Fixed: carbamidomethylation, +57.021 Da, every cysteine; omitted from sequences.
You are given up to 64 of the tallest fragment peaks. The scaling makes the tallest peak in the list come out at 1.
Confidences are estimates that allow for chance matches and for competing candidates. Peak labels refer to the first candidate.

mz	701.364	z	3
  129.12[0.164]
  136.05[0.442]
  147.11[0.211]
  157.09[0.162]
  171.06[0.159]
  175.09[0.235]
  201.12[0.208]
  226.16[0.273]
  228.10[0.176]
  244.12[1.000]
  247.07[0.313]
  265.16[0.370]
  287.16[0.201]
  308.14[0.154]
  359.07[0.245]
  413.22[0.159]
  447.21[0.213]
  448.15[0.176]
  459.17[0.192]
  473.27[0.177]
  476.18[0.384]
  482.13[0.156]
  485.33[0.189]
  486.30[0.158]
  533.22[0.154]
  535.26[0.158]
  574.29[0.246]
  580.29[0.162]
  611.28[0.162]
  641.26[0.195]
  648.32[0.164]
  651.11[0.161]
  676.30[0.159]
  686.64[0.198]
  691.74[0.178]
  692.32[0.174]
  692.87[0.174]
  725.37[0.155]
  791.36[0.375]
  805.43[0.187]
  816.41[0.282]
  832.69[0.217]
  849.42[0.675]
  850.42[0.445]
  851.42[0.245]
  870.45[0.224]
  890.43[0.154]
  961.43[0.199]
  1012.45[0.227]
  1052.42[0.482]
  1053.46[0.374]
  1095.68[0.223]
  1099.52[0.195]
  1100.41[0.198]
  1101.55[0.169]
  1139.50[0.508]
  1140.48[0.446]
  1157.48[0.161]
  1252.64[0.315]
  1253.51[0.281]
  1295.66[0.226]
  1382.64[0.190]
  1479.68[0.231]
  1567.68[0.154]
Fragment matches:
m/z 129.12: y1-H2O
m/z 136.05: imm. Y
m/z 147.11: y1
m/z 226.16: y2-H2O
m/z 244.12: y2
m/z 265.16: a2
m/z 359.07: y3
m/z 476.18: b5-H2O
m/z 535.26: y10^2+
m/z 611.28: b12^2+ or y6-NH3
m/z 648.32: y12^2+
m/z 691.74: y13^2+
m/z 725.37: y7
m/z 805.43: y15^2+
m/z 1295.66: y12
m/z 1382.64: y13
Possible identities:
#1 EYSGGLISPETSRPGLVDPK (0.90)
Mods: none; Intensity explained: 28%; Bonds covered: 8 of 19; Species: Trichodesmium erythraeum; Order not fixed by the main ion series: E1-G5, P9-E10, T11-R13, P14-V17

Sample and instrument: Organism(s): Trichodesmium erythraeum IMS101. Sample conditions: strain: IMS101. Protein cleavage by trypsin. Note that the instrument was Orbitrap Fusion. Low-resolution MS/MS; allow 0.5 m/z on fragment masses.